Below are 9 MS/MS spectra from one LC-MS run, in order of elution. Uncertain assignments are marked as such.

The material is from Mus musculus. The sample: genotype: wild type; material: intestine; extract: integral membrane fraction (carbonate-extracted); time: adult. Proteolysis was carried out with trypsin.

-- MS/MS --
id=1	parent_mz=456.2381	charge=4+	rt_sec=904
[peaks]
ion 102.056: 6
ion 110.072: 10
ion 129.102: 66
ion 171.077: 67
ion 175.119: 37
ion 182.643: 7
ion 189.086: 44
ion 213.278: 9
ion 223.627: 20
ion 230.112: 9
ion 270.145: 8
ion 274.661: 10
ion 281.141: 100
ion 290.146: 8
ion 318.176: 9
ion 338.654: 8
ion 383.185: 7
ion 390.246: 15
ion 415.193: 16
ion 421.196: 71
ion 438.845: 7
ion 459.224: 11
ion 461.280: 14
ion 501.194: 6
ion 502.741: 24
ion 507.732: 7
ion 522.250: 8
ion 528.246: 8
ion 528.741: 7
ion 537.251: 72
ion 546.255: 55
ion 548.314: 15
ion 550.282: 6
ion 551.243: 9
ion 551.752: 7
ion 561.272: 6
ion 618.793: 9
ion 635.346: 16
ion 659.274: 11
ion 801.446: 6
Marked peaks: 175.119 [y1 +R]; 390.246 [y3 +SK]; 461.280 [y4 +A]; 548.314 [y5 +S]; 274.661 [y5++]; 635.346 [y6 +S]; 318.176 [y6++]; 618.793 [y13++]; 102.056 [imm E]
Suggested sequence: KTEVKPSSN(deam)GSASSASKR
Confidence in the match: 90%
Elemental formula: C73H128N24O30 | Theoretical neutral mass: 1820.9228 Da | Precursor mass error: +0.3 ppm | Matched intensity: 16% | Precursor neutral mass: 1820.923 Da

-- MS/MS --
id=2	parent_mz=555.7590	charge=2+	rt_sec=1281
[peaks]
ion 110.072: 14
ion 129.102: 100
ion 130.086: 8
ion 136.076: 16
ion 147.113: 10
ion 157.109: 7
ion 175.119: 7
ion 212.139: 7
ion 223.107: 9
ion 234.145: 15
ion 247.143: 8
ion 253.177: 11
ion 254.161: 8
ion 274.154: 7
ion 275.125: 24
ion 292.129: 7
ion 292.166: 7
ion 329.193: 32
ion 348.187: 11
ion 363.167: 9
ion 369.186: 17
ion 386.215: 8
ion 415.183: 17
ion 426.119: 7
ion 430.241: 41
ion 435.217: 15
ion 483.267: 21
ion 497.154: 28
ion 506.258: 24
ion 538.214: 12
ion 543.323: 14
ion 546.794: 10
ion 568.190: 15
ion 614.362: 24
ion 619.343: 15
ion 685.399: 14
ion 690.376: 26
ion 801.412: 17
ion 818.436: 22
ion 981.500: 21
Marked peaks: 175.119 [y1 +R]; 329.193 [y3 +PG]; 430.241 [y4 +T]; 543.323 [y5 +I]; 614.362 [y6 +A]; 685.399 [y7 +A]; 275.125 [b2 +HH]; 426.119 [b3 +C(triox)]; 497.154 [b4 +A]; 568.190 [b5 +A]; 157.109 [y1-H2O]; 110.072 [imm H]
Suggested sequence: HHC(triox)AAITPGR
Confidence in the match: 90%
Elemental formula: C44H71N17O15S | Theoretical neutral mass: 1109.5036 Da | Precursor mass error: -0.2 ppm | Matched intensity: 33% | Precursor neutral mass: 1109.503 Da

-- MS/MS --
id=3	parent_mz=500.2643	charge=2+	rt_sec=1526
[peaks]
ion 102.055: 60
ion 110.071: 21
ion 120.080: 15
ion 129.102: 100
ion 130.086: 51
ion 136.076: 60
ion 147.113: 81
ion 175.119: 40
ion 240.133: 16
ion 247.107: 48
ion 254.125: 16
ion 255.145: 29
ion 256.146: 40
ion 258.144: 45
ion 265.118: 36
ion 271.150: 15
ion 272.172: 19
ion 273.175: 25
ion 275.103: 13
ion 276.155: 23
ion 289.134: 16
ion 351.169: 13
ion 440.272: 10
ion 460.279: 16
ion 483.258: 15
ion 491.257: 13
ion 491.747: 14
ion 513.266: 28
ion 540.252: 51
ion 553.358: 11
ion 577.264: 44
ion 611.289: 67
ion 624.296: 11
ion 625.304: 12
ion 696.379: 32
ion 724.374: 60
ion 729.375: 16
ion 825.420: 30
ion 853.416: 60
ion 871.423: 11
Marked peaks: 147.113 [y1 +K]; 276.155 [y2 +E]; 460.279 [y4 +AL]; 729.375 [y7 +PGN(deam)]; 271.150 [b2 +NR]; 540.252 [b5 +PGN(deam)]; 611.289 [b6 +A]; 724.374 [b7 +L]; 853.416 [b8 +E]; 129.102 [y1-H2O]; 130.086 [y1-NH3]; 258.144 [y2-H2O]; 254.125 [b2-NH3]; 696.379 [a7]; 825.420 [a8]; 491.257 [parent-H2O++]; 491.747 [parent-NH3++]; 102.055 [imm E]
Suggested sequence: NRPGN(deam)ALEK
Confidence in the match: 98%
Elemental formula: C41H70N14O15 | Theoretical neutral mass: 998.5145 Da | Precursor mass error: -0.5 ppm | Matched intensity: 59% | Precursor neutral mass: 998.514 Da

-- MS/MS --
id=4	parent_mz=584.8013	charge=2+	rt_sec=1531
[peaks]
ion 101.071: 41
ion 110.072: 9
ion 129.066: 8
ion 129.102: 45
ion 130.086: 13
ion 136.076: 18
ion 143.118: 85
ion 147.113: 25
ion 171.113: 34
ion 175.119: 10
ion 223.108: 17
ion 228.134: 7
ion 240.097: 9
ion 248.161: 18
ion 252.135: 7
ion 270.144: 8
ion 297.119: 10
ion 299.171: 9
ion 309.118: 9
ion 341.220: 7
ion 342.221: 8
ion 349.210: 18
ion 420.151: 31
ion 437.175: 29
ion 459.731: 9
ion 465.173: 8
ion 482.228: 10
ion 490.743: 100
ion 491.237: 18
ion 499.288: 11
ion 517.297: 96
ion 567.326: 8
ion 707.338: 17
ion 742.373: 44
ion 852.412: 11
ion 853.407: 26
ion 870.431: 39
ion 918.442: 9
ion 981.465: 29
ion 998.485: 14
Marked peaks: 147.113 [y1 +K]; 248.161 [y2 +T]; 349.210 [y3 +T]; 517.297 [y5 +PA]; 742.373 [y8 +N(-nh3)GA]; 870.431 [y9 +Q]; 998.485 [y10 +Q]; 171.113 [b2 +AV]; 299.171 [b3 +Q]; 129.102 [y1-H2O]; 130.086 [y1-NH3]; 499.288 [y5-H2O]; 853.407 [y9-NH3]; 981.465 [y10-NH3]; 490.743 [y10-H2O++]; 491.237 [y10-NH3++]; 143.118 [a2]; 129.066 [GA internal]; 228.134 [VQ internal]; 252.135 [PAT-H2O internal]; 270.144 [PAT internal]; 101.071 [imm Q]
Suggested sequence: AVQQN(-nh3)GAPATTK
Confidence in the match: 70%
Precursor neutral mass: 1167.588 Da

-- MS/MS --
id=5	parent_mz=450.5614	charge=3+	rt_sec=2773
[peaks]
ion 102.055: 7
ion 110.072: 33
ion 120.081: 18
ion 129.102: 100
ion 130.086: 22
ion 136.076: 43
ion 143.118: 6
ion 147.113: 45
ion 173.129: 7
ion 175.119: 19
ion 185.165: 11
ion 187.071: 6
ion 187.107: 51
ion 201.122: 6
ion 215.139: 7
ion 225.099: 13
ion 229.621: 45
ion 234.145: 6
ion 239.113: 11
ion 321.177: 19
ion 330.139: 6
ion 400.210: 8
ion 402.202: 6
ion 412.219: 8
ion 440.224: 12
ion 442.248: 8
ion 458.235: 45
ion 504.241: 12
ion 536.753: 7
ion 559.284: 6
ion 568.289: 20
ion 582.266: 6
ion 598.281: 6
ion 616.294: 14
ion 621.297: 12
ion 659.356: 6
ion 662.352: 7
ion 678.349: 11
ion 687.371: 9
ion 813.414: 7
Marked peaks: nothing assigned
Suggested sequence: no confident match
Precursor neutral mass: 1348.662 Da

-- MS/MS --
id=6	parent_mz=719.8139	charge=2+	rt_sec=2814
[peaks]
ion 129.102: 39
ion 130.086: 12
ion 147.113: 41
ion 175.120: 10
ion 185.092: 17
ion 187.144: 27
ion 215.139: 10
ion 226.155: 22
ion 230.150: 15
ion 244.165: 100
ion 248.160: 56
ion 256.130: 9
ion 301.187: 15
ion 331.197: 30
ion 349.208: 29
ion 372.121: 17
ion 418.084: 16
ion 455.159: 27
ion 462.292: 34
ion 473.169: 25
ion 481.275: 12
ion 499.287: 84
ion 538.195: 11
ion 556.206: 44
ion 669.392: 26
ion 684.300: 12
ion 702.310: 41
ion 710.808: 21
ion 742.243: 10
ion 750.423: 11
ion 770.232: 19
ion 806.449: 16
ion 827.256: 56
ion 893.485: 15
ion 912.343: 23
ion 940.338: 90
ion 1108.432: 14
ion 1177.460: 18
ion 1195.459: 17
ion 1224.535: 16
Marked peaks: 147.113 [y1 +K]; 244.165 [y2 +P]; 331.197 [y3 +S]; 499.287 [y5 +PA]; 669.392 [y7 +GI]; 806.449 [y8 +H]; 893.485 [y9 +S]; 418.084 [b3 +C(cam)N(-nh3)C(cam)]; 770.232 [b6 +QSH]; 827.256 [b7 +G]; 940.338 [b8 +I]; 1108.432 [b10 +PA]; 1195.459 [b11 +S]; 129.102 [y1-H2O]; 130.086 [y1-NH3]; 226.155 [y2-H2O]; 481.275 [y5-H2O]; 1177.460 [b11-H2O]; 742.243 [a6]; 912.343 [a8]; 710.808 [parent-H2O++]; 185.092 [SP internal]; 256.130 [PAS internal]
Suggested sequence: C(cam)N(-nh3)C(cam)QSHGIPASPK
Confidence in the match: 70%
Competing matches: C(cam)NC(cam)Q(-nh3)SHGIPASPK, probability 5%
Too few site-determining ions to place the modification firmly.
Precursor neutral mass: 1437.613 Da

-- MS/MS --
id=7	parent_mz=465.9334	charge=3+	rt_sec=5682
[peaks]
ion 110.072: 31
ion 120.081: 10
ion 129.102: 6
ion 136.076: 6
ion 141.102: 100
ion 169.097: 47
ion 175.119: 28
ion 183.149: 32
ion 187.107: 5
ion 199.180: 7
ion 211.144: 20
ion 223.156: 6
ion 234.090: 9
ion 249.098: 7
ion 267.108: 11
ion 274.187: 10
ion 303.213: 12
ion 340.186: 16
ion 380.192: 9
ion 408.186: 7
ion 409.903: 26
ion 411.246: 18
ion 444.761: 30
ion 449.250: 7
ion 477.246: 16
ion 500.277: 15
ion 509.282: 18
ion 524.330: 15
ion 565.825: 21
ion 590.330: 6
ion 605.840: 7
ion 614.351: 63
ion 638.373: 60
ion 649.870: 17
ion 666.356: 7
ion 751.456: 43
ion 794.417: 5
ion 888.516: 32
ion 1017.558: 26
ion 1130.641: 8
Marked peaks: 175.119 [y1 +R]; 274.187 [y2 +V]; 411.246 [y3 +H]; 524.330 [y4 +L]; 638.373 [y5 +N]; 751.456 [y6 +I]; 888.516 [y7 +H]; 444.761 [y7++]; 1017.558 [y8 +E]; 509.282 [y8++]; 1130.641 [y9 +L]; 565.825 [y9++]; 614.351 [y10++ +P]; 409.903 [y10+++]; 649.870 [y11++ +A]; 169.097 [b2 +PA]; 500.277 [y8-H2O++]; 605.840 [y10-NH3++]; 141.102 [a2]; 183.149 [PL-CO internal]; 211.144 [PL internal]; 249.098 [EH-H2O internal]; 267.108 [EH internal]; 340.186 [PLE internal]; 380.192 [LEH internal]; 477.246 [PLEH internal]; 590.330 [PLEHI internal]; 110.072 [imm H]
Suggested sequence: PAPLEHINLHVR
Confidence in the match: 99%
Elemental formula: C63H102N20O16 | Theoretical neutral mass: 1394.7783 Da | Precursor mass error: +0.1 ppm | Matched intensity: 89% | Precursor neutral mass: 1394.778 Da

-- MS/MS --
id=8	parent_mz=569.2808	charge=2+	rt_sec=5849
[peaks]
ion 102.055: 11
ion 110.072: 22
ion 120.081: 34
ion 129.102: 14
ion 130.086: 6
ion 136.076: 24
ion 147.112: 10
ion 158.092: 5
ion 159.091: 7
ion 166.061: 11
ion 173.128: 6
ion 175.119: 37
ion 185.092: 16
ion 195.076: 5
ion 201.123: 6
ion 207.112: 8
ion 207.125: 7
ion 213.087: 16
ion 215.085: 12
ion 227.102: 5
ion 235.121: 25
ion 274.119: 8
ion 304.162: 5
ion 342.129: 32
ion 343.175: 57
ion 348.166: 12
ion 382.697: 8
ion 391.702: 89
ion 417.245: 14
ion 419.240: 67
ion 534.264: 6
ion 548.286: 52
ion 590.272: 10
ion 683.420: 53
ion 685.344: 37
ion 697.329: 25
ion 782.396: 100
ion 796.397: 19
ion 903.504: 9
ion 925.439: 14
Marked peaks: 175.119 [y1 +R]; 304.162 [y2 +E]; 417.245 [y3 +I]; 548.286 [y4 +M]; 685.344 [y5 +H]; 343.175 [y5++]; 782.396 [y6 +P]; 391.702 [y6++]; 590.272 [b5]; 158.092 [y1-NH3]; 382.697 [y6-H2O++]; 215.085 [a2]; 207.125 [PH-CO internal]; 235.121 [PH internal]; 102.055 [imm E]; 110.072 [imm H]
Suggested sequence: C(pyrocam)VLPHMIER
Confidence in the match: 70%
Precursor neutral mass: 1136.547 Da

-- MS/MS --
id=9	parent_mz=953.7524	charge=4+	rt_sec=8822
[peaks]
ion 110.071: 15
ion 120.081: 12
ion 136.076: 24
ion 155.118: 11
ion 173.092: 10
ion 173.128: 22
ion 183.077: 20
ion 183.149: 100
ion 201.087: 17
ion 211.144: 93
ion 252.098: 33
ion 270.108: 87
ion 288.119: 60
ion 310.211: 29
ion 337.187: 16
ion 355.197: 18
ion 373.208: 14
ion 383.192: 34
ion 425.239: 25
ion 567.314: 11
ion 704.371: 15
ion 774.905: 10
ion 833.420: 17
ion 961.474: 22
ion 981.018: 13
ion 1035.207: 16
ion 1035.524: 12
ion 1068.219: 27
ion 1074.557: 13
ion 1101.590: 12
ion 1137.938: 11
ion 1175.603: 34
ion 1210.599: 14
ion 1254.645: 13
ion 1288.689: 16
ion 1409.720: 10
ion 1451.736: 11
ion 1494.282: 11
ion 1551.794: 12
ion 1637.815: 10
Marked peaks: 567.314 [y5]; 704.371 [y6 +H]; 833.420 [y7 +E]; 961.474 [y8 +Q]; 1074.557 [y9 +L]; 1175.603 [y10 +T]; 1288.689 [y11 +L]; 1637.815 [y14 +ADY]; 1101.590 [y19++]; 1494.282 [y26++]; 1551.794 [y27++ +N(deam)]; 1137.938 [y30+++ +PIV]; 201.087 [b2 +EA]; 288.119 [b3 +S]; 183.077 [b2-H2O]; 270.108 [b3-H2O]; 383.192 [b4-H2O]; 173.092 [a2]; 183.149 [IP-CO internal]; 211.144 [IP internal]; 310.211 [PIV internal]; 425.239 [PIVN(deam) internal]; 110.071 [imm H]; 136.076 [imm Y]
Suggested sequence: EASIPIVN(deam)GLSDLYHPIQILADYLTLQEHYGSLK
Confidence in the match: 85%
Elemental formula: C175H271N41O54 | Theoretical neutral mass: 3810.9720 Da | Precursor mass error: +2.2 ppm | Matched intensity: 73% | Precursor neutral mass: 3810.980 Da